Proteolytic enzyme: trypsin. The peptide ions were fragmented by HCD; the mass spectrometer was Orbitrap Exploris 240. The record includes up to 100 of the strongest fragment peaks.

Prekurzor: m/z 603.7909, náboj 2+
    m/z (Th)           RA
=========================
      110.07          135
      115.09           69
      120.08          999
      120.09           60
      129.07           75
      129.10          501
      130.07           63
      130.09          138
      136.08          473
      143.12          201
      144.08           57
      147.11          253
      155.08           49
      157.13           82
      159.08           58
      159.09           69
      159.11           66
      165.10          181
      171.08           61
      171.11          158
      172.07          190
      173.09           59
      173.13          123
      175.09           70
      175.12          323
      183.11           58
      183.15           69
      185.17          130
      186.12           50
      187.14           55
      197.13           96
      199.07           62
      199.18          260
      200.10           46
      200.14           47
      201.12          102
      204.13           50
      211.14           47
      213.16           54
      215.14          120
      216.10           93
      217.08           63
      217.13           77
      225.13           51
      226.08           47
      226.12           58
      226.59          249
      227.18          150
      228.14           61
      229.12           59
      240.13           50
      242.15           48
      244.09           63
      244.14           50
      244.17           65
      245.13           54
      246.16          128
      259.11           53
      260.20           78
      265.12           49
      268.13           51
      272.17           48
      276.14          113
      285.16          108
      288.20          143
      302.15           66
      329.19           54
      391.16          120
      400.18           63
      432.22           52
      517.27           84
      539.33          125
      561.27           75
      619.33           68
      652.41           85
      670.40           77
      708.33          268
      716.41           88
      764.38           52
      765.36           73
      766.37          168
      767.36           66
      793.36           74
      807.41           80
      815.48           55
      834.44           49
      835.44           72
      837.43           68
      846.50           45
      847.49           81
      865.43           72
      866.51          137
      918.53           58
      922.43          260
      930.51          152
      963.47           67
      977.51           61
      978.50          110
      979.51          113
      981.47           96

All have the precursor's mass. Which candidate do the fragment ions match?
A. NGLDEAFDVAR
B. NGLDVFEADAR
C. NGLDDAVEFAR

Chosen: B (NGLDVFEADAR). b and y ions that find a matching peak: 7 for A, 10 for B and 7 for C.

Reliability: 0.99
Peak labels: 120.08 -> Imm-F, 144.08 -> a2, 172.07 -> b2, 175.12 -> y1, 246.16 -> y2, 268.13 -> b3-NH3, 285.16 -> b3, 400.18 -> b4, 432.22 -> y4, 561.27 -> y5, 708.33 -> y6, 807.41 -> y7, 922.43 -> y8